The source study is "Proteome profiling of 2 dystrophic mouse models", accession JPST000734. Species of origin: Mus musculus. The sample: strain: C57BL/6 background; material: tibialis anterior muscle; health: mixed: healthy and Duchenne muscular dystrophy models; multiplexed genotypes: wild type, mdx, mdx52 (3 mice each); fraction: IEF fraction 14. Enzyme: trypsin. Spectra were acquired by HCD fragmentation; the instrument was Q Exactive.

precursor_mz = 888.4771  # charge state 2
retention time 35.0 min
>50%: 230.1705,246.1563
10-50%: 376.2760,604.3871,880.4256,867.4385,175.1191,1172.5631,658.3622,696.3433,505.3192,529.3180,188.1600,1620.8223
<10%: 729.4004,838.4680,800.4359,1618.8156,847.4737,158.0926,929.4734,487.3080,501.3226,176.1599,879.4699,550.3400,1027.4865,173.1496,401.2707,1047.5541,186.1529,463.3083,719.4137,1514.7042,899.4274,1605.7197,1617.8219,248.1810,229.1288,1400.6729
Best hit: (+229.16)-AK(+100.02)EAAEQDVEK(+229.16), highly likely
Mods: a TMT 6/10/11-plex tag on the N-terminus, succinylation on K2 and a TMT 6/10/11-plex tag on K11
Elemental formula: C70[13C]8H128N16[15N]2O28
Calculated monoisotopic mass: 1774.9355 Da
Explained intensity: 55%
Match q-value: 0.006
Neutral mass: 1774.940 Da
Order not shown by the fragments: A1-K2
Interpreted peaks:
mz,ion
230.1705,whole tag
376.2760,y1
604.3871,y3
1172.5631,b8
658.3622,b3
505.3192,y2
529.3180,b2
729.4004,b4
800.4359,b5
847.4737,y5
929.4734,b6
487.3080,y2-H2O
501.3226,a2
879.4699,p-H2O++
1047.5541,y7
719.4137,y4
1400.6729,b10